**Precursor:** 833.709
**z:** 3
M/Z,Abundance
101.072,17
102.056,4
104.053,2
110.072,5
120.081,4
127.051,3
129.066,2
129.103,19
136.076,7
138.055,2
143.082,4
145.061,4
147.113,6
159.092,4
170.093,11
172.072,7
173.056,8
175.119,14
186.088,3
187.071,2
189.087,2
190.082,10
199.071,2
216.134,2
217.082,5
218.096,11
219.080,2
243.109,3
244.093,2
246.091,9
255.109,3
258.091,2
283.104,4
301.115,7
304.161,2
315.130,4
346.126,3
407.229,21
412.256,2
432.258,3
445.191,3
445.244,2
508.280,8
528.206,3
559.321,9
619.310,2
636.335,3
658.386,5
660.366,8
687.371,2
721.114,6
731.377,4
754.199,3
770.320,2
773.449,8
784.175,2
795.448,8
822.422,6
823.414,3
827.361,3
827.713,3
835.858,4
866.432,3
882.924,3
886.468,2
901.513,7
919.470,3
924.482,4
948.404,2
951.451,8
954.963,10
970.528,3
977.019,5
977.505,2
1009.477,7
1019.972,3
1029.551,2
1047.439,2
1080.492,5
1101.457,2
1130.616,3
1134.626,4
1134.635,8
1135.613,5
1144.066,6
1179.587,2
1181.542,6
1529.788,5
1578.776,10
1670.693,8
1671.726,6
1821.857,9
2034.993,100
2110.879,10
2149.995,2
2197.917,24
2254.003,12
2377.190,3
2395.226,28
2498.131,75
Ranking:
#1 NMSEESGGEGGDTNPLEHVGVVER [99%]
Molecular formula: C100H159N31O42S
Calculated monoisotopic mass: 2498.0980 Da
Matched intensity: 18%
Bonds covered: 12 of 23
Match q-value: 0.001
Source protein: Sodium stibogluconate resistance protein (Tb07.27E10.660, Q57ZF5)
Protein's organism: Trypanosoma brucei
Precursor neutral mass: 2498.105 Da
Stretches of unproven order: N1-M2, S3-E5, G8-E9, G10-N14, P15-L16, G20-V22
Assignments: 102.056 = immonium E, 104.053 = immonium M, 110.072 = immonium H, 175.119 = y1+, 218.096 = a2+, 246.091 = b2+, 304.161 = y2+, 559.321 = y5+, 658.386 = y6+, 795.448 = y7+, 827.713 = p-H2O+++, 882.924 = y17++, 924.482 = y8+, 954.963 = y19++, 1134.626 = y10+, 1578.776 = y15+, 1821.857 = y18+, 2149.995 = y21-NH3+, 2254.003 = y22+

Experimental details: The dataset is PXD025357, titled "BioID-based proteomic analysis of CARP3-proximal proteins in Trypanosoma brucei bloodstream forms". Source species: Trypanosoma brucei. Sample conditions: material: cells; time: bloodstream form. Enzymatic digestion was performed using trypsin. The data come from Q Exactive. Fragment peaks have been charge-reduced to 1+ wherever their charge could be determined.